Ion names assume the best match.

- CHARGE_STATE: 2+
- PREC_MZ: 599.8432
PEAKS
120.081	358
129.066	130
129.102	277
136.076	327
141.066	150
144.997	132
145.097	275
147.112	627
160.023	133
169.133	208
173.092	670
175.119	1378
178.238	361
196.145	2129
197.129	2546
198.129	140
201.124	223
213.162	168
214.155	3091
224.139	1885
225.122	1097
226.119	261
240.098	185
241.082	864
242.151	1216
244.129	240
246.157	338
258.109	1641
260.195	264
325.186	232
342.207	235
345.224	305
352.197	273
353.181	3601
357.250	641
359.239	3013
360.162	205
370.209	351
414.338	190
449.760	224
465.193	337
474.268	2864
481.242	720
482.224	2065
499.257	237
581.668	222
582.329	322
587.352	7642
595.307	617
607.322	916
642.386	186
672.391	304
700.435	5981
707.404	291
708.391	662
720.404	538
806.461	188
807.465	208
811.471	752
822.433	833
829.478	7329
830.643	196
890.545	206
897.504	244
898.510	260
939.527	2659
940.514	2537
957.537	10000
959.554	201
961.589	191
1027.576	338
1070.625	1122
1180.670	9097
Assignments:
y1: 175.12
y2: 246.16
y3: 359.24
y4: 474.27
y5: 587.35
y6: 700.44
y7: 829.48
y8: 957.54
y9: 1070.63
b2: 242.15
b3: 370.21
b4: 499.26
y6-NH3^2: 342.21
y7-H2O: 811.47
y8-H2O: 939.53
y8-NH3: 940.51
b2-H2O: 224.14
b2-NH3: 225.12
b3-H2O: 352.20
b3-NH3: 353.18
b4-H2O: 481.24
b4-NH3: 482.22
b5-NH3: 595.31
b6-H2O: 707.40
b6-NH3: 708.39
b7-H2O: 822.43
a2: 214.16
int QE-H2O: 240.10
int QE: 258.11
Proposed peptide: QLQEILDIAR, probability 99%
Mods: none
Chemical formula: C52H91N15O17
Monoisotopic mass: 1197.6717 Da
Mass error: +0.1 ppm
Intensity explained: 71%
Bonds covered: 9 of 9
Neutral mass: 1197.672 Da
Order taken from the database: none

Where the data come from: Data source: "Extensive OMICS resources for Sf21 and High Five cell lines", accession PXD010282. Species listed for the study: Spodoptera frugiperda and Trichoplusia ni. Sample conditions: strain: High Five; material: cells; extract: tryptic peptides, high pH reversed-phase prefractionated; method: MaxQuant Andromeda peak list, HCD FTMS. Digest: trypsin. Fragment peaks have been charge-reduced to 1+ wherever their charge could be determined.